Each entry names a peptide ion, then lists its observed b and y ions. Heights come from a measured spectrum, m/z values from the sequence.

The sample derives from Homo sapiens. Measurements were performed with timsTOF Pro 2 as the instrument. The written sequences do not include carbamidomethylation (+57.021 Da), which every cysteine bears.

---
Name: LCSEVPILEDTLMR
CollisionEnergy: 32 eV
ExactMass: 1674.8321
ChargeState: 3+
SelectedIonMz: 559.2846
mz: [490.197,520.291,589.265,635.318,686.318,764.361,799.402,877.445]
height: [70,85,100,75,99,92,42,88]
label: ["b4","y4","b5","y5","b6","y6","b7","y7"]

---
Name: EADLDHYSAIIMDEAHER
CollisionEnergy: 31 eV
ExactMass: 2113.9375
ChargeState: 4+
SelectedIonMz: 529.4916
mz: [316.114,321.154,378.667,441.220,444.187,512.258,641.300,717.838,756.327,802.351,887.368,931.379,1000.452,1002.416,1115.500]
height: [45,76,71,50,89,40,43,35,100,50,33,43,39,23,46]
label: ["b3","y5^2","y6^2","y3","y7^2","y4","y5","y12^2","y6","b14^2","y7","b8","y8","b9","b10"]

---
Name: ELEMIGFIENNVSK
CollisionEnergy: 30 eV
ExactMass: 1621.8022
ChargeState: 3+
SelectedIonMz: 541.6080
mz: [372.177,561.299,616.301,673.323,690.342,803.426]
height: [72,85,39,91,67,100]
label: ["b3","y5","b5","b6","y6","y7"]

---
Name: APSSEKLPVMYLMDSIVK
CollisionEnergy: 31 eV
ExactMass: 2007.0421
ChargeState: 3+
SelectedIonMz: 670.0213
mz: [446.297,455.256,472.204,561.324,600.299,602.308,648.341,692.365,713.383,805.449,920.483,968.512,1040.544,1099.553,1408.758]
height: [97,100,68,57,68,96,63,59,46,84,48,46,38,33,57]
label: ["y4","b9^2","b5","y5","b6","b11^2","y11^2","y6","b7","y7","y16^2","y8","b10","y9","y12"]